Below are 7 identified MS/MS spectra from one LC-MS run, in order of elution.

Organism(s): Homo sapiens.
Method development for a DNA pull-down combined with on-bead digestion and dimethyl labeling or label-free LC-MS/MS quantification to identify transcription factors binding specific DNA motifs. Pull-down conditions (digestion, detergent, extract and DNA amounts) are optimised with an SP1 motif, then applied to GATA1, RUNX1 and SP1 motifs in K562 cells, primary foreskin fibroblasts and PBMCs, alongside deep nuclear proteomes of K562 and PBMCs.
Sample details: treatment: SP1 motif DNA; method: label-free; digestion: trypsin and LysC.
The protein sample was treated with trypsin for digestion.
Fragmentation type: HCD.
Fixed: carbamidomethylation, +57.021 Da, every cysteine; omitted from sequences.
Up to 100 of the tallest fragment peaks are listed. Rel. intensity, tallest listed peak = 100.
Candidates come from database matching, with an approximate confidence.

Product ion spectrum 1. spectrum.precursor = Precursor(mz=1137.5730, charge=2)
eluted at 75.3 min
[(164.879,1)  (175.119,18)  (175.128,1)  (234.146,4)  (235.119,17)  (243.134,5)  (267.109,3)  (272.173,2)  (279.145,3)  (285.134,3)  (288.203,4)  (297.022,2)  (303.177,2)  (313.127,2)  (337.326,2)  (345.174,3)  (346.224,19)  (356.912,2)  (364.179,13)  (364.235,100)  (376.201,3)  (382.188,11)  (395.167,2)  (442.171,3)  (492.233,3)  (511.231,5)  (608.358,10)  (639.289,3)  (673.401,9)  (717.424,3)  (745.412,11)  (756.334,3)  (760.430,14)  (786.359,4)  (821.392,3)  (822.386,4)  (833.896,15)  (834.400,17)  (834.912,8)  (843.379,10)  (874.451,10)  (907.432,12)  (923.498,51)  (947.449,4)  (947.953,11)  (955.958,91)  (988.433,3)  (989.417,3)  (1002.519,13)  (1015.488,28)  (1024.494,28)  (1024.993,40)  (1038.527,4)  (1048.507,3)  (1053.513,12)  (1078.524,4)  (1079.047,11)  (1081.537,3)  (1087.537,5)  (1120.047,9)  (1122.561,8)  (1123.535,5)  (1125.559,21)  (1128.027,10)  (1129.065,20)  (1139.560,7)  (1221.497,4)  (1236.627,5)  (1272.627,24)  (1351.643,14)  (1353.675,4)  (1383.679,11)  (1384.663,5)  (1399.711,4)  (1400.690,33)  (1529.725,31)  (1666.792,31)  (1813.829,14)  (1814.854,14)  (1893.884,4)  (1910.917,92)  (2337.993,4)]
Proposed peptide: LLHPFHEQFSDYSGSQILR
Est. probability: 99%
Annotated peaks:
- y1, 175.12
- internal HP, 235.12
- internal HE, 267.11
- internal FH, 285.13
- y2, 288.20
- b3-H2O, 346.22
- b3, 364.24
- internal HPF, 382.19
- internal HEQ, 395.17
- internal PFHE, 511.23
- b5, 608.36
- internal PFHEQ, 639.29
- y6, 673.40
- a6, 717.42
- b6, 745.41
- y7, 760.43
- internal PFHEQF, 786.36
- y14++, 833.90
- y14++ M+1, 834.40
- b7, 874.45
- y15++, 907.43
- y8, 923.50
- y16-NH3++, 947.45
- y16++, 955.96
- b8, 1002.52
- y17-H2O++, 1015.49
- y17++, 1024.49
- y17++ M+1, 1024.99
- y9, 1038.53
- y10, 1125.56
- p-NH3++, 1129.07
- b10, 1236.63
- y11, 1272.63
- b11, 1351.64
- y12-NH3, 1383.68
- y12, 1400.69
- y13, 1529.73
- y14, 1666.79
- y16-NH3, 1893.88
- y16, 1910.92

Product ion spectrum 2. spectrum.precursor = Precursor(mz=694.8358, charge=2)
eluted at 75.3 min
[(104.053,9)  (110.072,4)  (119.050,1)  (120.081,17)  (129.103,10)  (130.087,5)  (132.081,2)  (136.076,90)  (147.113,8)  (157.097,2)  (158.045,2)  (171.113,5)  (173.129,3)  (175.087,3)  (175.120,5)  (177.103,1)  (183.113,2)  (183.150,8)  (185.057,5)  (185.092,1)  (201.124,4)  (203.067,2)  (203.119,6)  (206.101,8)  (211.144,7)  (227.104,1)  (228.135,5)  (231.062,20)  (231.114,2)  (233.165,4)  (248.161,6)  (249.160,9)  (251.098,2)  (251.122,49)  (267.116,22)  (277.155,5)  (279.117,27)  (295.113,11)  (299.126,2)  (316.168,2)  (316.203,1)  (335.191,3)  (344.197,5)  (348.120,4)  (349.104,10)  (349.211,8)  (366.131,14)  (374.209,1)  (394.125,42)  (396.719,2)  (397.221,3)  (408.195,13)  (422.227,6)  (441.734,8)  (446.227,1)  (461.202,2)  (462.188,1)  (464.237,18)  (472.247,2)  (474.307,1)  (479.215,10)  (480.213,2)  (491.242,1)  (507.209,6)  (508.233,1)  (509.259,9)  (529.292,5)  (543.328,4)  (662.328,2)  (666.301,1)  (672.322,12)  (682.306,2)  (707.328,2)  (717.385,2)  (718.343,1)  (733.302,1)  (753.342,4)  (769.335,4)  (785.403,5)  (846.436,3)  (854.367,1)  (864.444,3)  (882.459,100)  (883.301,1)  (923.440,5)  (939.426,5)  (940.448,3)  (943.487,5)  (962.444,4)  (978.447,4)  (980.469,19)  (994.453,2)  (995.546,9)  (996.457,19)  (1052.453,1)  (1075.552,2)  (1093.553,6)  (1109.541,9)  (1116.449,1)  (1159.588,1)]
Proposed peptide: N[Deamidated]DYLPLYSSSTK
Est. probability: 99%
Annotated peaks:
- y1-H2O, 129.10
- y1-NH3, 130.09
- imm(Y), 136.08
- y1, 147.11
- internal LP-CO, 183.15
- a2, 203.07
- internal LP, 211.14
- b2, 231.06
- y2, 248.16
- internal YL-CO, 249.16
- internal YL, 277.16
- y3, 335.19
- a3, 366.13
- internal YLP, 374.21
- b3, 394.13
- y4, 422.23
- y8++, 441.73
- a4, 479.22
- y5-H2O, 491.24
- b4, 507.21
- y5, 509.26
- y6, 672.32
- y7, 785.40
- y8-H2O, 864.44
- y8, 882.46
- y9, 995.55

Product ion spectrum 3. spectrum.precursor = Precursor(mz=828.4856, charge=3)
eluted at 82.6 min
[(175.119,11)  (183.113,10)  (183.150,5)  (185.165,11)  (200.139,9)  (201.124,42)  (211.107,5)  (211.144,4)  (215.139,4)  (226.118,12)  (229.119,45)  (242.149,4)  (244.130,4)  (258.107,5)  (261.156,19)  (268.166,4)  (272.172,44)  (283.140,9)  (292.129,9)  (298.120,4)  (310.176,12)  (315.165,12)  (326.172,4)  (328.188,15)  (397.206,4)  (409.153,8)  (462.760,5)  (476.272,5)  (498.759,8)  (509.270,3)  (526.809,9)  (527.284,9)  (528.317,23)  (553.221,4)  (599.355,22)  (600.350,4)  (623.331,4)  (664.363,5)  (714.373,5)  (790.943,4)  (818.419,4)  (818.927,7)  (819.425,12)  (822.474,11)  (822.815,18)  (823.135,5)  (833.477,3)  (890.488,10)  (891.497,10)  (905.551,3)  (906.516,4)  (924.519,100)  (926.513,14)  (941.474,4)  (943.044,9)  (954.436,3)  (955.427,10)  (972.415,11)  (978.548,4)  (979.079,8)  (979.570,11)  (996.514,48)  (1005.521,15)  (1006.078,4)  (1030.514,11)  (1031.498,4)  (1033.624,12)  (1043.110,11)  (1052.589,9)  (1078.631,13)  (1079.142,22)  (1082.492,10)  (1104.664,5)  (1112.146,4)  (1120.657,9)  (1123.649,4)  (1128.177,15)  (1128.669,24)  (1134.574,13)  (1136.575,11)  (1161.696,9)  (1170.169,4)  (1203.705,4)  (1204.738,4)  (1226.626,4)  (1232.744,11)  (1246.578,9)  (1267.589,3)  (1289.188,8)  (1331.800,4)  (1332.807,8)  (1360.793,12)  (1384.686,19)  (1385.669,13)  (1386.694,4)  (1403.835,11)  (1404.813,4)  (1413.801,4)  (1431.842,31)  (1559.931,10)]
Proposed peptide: EVVAGAPRPGLLSLAKPLDAPAVNK
Est. probability: 90%
Annotated peaks:
- internal PL-CO, 183.15
- internal AK, 200.14
- a2, 201.12
- b2-H2O, 211.11
- internal PL, 211.14
- internal GAP, 226.12
- b2, 229.12
- y2-NH3, 244.13
- y2, 261.16
- internal PGL, 268.17
- b3-H2O, 310.18
- internal PLD, 326.17
- b3, 328.19
- internal PLDA, 397.21
- y9++, 462.76
- b6-H2O, 509.27
- y10++, 526.81
- b6, 527.28
- y5, 528.32
- y6, 599.36
- y7, 714.37
- p-H2O+++, 822.47
- p-NH3+++, 822.82
- y9-H2O, 906.52
- y9, 924.52
- b19++, 943.04
- y19++, 979.08
- y20-NH3++, 1006.08
- y21++, 1043.11
- y22++, 1078.63
- y22++ M+1, 1079.14
- b23++, 1112.15
- y11, 1123.65
- y23++, 1128.18
- y23++ M+1, 1128.67
- a14, 1332.81
- b14, 1360.79
- a15, 1403.84
- b15-H2O, 1413.80
- b15, 1431.84
- b16, 1559.93

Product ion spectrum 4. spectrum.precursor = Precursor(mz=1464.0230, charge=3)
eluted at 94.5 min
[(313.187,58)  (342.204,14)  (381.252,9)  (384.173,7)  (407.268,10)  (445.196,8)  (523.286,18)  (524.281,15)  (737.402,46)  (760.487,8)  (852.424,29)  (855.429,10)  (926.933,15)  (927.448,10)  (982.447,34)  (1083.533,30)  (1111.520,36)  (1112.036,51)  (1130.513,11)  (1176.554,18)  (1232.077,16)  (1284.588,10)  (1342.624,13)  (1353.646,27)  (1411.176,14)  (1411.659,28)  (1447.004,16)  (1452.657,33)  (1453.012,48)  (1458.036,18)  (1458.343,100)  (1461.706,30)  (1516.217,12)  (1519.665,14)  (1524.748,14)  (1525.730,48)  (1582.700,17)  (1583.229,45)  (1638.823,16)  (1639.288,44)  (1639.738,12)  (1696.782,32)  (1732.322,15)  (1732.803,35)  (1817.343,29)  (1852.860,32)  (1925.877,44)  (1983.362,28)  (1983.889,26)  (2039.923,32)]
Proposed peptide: QALLDSEGNADIDQVDNLQEGPSKPVHSSTNYDDAMQFLK
Est. probability: 90%
Annotated peaks:
- b3, 313.19
- internal LLD, 342.20
- y3, 407.27
- internal LDSE, 445.20
- b5-H2O, 523.29
- b5-NH3, 524.28
- y6, 737.40
- y7, 852.42
- y16++, 926.93
- b10-NH3, 982.45
- y20++, 1111.52
- y9, 1130.51
- b13, 1342.62
- y24++, 1353.65
- y25++, 1411.18
- b14-H2O, 1452.66
- p-H2O+++, 1458.04
- p-NH3+++, 1458.34
- y27-NH3++, 1516.22
- y13, 1519.67
- y27++, 1524.75
- y14-NH3, 1639.74
- y33++, 1817.34
- y16, 1852.86
- b37-H2O++, 1983.36
- b37-NH3++, 1983.89
- b19, 2039.92

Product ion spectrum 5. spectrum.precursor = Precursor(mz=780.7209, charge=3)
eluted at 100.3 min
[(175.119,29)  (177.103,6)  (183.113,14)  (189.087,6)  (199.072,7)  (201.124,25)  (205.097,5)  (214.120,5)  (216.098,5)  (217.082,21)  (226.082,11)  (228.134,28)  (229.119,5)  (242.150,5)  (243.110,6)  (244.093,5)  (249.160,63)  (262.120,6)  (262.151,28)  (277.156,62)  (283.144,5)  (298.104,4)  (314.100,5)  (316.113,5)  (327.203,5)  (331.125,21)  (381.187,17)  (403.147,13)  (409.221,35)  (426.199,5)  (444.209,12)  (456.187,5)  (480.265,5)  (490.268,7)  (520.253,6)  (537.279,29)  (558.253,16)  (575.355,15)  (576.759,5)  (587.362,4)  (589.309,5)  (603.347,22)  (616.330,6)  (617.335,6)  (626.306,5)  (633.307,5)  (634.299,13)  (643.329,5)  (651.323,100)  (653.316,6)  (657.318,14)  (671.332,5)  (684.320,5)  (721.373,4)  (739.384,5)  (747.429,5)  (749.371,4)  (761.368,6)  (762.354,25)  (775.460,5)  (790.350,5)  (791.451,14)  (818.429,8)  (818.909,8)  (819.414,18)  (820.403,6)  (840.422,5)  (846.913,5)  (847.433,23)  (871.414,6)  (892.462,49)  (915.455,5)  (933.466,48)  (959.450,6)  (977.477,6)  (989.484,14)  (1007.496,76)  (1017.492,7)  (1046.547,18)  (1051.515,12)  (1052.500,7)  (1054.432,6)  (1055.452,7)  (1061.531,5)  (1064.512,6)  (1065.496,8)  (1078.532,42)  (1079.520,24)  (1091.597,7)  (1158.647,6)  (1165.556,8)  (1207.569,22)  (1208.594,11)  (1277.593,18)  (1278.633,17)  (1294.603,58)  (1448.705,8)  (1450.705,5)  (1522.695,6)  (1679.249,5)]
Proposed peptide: LYVGGLSQDISEADLQNQFSR
Est. probability: 99%
Annotated peaks:
- y1, 175.12
- internal LS-H2O, 183.11
- internal SE-CO, 189.09
- internal SE-H2O, 199.07
- internal LS, 201.12
- internal VGG, 214.12
- internal SQ, 216.10
- internal SE, 217.08
- internal GGL, 228.13
- internal DI, 229.12
- internal LQ, 242.15
- internal QN, 243.11
- internal QD, 244.09
- a2, 249.16
- y2, 262.15
- b2, 277.16
- internal EAD-H2O, 298.10
- internal EAD, 316.11
- internal VGGL, 327.20
- internal SQD, 331.13
- y6-H2O++, 381.19
- internal SEAD, 403.15
- y3, 409.22
- internal LSQD, 444.21
- b5, 490.27
- y4-NH3, 520.25
- y4, 537.28
- a6, 575.36
- b6, 603.35
- y5-H2O, 633.31
- y5-NH3, 634.30
- y5, 651.32
- y6-H2O, 761.37
- y6-NH3, 762.35
- b8, 818.43
- y7, 892.46
- b9-H2O, 915.46
- b9, 933.47
- y8-H2O, 989.48
- y8, 1007.50
- b10, 1046.55
- y9, 1078.53
- y10, 1207.57
- y11-NH3, 1277.59
- y11, 1294.60
- b14, 1448.71
- y13, 1522.70

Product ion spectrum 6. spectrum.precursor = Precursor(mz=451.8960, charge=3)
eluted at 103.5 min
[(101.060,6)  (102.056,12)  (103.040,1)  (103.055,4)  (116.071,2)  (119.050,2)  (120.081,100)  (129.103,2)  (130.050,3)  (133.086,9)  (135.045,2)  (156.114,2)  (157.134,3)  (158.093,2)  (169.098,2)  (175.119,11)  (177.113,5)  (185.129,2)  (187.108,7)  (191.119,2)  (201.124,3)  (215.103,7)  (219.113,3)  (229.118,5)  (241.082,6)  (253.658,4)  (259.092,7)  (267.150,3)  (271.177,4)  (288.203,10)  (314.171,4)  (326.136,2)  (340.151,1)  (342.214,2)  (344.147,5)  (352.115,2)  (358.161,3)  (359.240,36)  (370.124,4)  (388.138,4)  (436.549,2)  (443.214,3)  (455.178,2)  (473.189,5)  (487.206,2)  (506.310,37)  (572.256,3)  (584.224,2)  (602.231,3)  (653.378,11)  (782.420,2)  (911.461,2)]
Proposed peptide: VDVEEEFFALR
Est. probability: 99%
Annotated peaks:
- imm(E), 102.06
- imm(F), 120.08
- internal AL-CO, 157.13
- y1-NH3, 158.09
- y1, 175.12
- internal AL, 185.13
- a2, 187.11
- internal FA-CO, 191.12
- internal VE-CO, 201.12
- b2, 215.10
- internal FA, 219.11
- internal VE, 229.12
- internal EE-H2O, 241.08
- y4++, 253.66
- internal EE, 259.09
- y2-NH3, 271.18
- y2, 288.20
- b3, 314.17
- internal DVE-H2O, 326.14
- internal VEE-H2O, 340.15
- y3-NH3, 342.21
- internal DVE, 344.15
- internal VEE, 358.16
- y3, 359.24
- internal EEE-H2O, 370.12
- internal EEE, 388.14
- b4, 443.21
- internal DVEE, 473.19
- internal VEEE, 487.21
- y4, 506.31
- b5, 572.26
- y5, 653.38
- y6, 782.42
- y7, 911.46

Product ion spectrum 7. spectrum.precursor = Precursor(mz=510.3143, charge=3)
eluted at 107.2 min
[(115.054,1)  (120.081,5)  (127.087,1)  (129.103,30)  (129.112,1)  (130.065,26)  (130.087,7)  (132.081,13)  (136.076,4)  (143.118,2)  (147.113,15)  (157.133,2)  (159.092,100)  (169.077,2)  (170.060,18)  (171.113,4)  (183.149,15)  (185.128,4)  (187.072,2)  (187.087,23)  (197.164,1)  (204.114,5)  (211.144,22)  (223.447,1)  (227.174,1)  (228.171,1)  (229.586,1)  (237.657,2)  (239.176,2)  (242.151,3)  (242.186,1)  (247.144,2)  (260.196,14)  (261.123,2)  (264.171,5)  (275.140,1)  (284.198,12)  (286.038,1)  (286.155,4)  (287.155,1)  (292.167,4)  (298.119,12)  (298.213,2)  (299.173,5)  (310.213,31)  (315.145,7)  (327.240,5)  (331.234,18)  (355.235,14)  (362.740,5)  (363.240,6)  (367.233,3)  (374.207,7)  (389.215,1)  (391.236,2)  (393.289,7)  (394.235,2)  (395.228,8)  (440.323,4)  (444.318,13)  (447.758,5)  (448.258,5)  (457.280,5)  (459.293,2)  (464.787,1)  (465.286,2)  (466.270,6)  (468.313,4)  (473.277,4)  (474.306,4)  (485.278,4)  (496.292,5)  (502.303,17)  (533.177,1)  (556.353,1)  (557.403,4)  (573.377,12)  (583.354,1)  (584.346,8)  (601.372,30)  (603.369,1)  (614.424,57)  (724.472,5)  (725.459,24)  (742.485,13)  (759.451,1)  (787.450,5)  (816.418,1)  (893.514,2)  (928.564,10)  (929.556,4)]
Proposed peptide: KYPIVWQGLLALK
Est. probability: 99%
Annotated peaks:
- y1-H2O, 129.10
- y1-NH3, 130.09
- imm(Y), 136.08
- internal GL-CO, 143.12
- y1, 147.11
- internal LA-CO, 157.13
- imm(W), 159.09
- internal GL, 171.11
- internal PI-CO, 183.15
- internal LA, 185.13
- internal PI, 211.14
- internal LL, 227.17
- y2-H2O, 242.19
- y2, 260.20
- internal YP, 261.12
- a2, 264.17
- b2-NH3, 275.14
- internal GLL, 284.20
- internal VW, 286.16
- b2, 292.17
- internal LLA, 298.21
- internal QGL, 299.17
- internal PIV, 310.21
- internal WQ, 315.15
- y3, 331.23
- internal GLLA, 355.24
- internal YPI, 374.21
- b3, 389.22
- b6++, 394.24
- y4, 444.32
- y8++, 464.79
- internal YPIV, 473.28
- a4, 474.31
- b4-NH3, 485.28
- internal PIVW, 496.29
- b4, 502.30
- y5, 557.40
- a5, 573.38
- b5-H2O, 583.35
- b5-NH3, 584.35
- b5, 601.37
- y6, 614.42
- y7-NH3, 725.46
- y7, 742.49
- a6, 759.45
- b6, 787.45
- y8, 928.56